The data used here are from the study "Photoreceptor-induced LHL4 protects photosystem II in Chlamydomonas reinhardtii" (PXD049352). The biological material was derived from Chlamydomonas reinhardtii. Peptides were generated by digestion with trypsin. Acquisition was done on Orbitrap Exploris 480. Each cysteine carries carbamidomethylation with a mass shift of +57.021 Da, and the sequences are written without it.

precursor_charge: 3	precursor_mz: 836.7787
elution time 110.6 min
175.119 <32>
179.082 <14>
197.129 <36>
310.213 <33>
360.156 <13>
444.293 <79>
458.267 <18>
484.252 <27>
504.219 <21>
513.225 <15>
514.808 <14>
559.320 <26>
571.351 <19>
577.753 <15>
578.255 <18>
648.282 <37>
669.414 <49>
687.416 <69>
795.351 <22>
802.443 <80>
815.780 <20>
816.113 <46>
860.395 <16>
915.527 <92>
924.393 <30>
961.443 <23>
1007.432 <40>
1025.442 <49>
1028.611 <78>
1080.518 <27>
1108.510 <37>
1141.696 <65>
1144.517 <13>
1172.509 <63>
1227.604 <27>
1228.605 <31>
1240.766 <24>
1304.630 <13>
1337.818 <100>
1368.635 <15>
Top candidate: no peptide assigned